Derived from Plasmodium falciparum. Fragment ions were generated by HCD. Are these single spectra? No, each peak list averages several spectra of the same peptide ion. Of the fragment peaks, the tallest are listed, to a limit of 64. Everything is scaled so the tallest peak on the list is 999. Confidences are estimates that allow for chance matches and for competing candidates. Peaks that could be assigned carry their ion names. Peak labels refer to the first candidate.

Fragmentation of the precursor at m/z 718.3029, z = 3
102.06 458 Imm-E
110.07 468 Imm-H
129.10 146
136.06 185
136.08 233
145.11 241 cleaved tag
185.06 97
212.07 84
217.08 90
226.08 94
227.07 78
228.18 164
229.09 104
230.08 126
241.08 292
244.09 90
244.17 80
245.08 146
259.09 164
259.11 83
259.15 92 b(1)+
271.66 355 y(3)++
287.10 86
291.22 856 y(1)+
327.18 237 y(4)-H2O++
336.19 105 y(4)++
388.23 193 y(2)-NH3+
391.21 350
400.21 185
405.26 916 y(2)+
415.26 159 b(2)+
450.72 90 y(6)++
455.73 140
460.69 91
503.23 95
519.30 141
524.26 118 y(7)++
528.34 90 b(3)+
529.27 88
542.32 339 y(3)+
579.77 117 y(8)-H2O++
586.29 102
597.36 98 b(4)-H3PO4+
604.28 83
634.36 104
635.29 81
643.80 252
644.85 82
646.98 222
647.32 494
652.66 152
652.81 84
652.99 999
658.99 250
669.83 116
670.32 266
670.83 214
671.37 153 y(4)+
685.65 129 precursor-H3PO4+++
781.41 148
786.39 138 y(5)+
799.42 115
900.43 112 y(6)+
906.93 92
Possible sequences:
- (itraq4)-NRIS(ph)S(ph)DEFNDEHNK(itraq4) 0.99
PTMs: an iTRAQ 4-plex tag on the N-terminus, phosphorylation on S4, phosphorylation on S5 and an iTRAQ 4-plex tag on K14
Formula: C77[13C]6H131N25[15N]2O36P2
Share of listed intensity explained: 43%